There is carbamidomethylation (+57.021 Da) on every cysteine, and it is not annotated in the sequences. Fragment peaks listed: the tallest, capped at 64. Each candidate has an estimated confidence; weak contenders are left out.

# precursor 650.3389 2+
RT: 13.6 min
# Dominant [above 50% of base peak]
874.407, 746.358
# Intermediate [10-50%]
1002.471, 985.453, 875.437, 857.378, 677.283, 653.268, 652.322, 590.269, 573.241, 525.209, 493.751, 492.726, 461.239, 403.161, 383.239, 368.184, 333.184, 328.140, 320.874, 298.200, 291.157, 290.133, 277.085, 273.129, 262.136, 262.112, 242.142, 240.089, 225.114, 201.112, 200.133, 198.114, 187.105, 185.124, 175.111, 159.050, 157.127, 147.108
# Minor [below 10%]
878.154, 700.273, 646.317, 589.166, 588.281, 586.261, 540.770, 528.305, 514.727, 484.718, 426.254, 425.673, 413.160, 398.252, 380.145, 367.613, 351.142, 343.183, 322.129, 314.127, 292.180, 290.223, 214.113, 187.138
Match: ALIQQGVEQGTR
Assignment confidence: 0.99
PTMs: none | Chemical formula: C54H94N18O19 | Monoisotopic mass: 1298.6943 Da | Error: -23.8 ppm | Explained intensity: 41% | Cleavages seen: 8 of 11 | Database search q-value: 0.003 | Organism: Gallus gallus | Measured neutral mass: 1298.663 Da
Fragment annotation: 157.127 is a2+, 175.111 is y1+, 185.124 is b2+, 298.200 is b3+, 333.184 is y3+, 426.254 is b4+, 461.239 is y4+, 492.726 is y9-H2O++, 573.241 is y5-NH3+, 590.269 is y5+, 746.358 is y7+, 857.378 is y8-NH3+, 874.407 is y8+, 985.453 is y9-NH3+, 1002.471 is y9+

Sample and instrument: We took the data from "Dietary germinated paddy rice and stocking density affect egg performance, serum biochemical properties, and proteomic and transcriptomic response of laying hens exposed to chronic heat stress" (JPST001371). Species sampled: Gallus gallus. The sample: strain: Hy-line Brown; material: serum; heat stress: chronic cyclic 27-35 °C; method: nanoLC-MS/MS Q-TOF positive mode. The proteins had been digested by trypsin.